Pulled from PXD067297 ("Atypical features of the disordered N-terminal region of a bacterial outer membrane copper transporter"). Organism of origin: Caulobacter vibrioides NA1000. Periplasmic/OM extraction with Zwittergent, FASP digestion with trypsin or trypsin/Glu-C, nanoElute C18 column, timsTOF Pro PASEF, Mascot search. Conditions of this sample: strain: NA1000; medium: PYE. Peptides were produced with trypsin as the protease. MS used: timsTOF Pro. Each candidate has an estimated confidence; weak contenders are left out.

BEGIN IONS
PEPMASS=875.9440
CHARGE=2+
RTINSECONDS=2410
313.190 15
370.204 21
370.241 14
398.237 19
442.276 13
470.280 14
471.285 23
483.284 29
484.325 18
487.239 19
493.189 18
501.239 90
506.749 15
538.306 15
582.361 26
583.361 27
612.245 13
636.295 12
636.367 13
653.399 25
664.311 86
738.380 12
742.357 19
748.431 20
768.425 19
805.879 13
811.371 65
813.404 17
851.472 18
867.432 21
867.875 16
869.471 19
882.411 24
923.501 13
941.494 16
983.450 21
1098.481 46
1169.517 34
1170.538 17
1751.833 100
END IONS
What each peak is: 501.24 = y5, 664.31 = y6 +Y, 811.37 = y7 +F, 882.41 = y8 +A, 983.45 = y9 +T, 1098.48 = y10 +D, 1169.52 = y11 +A, 398.24 = b4, 582.36 = b6 +AI, 653.40 = b7 +A, 768.43 = b8 +D, 869.47 = b9 +T, 636.37 = b7-NH3, 851.47 = b9-H2O, 867.43 = prec-NH3²⁺
Ranked matches:
1. VAVQAIADTAFYPDGGR (secure)
Molecular formula: C78H119N21O25
Calculated monoisotopic mass: 1749.8686 Da
Precursor mass error: +2.8 ppm
Share of listed intensity explained: 51%
Cleavages seen: 8 of 16
Species: Caulobacter vibrioides
Cleavage: one end was not made by the enzyme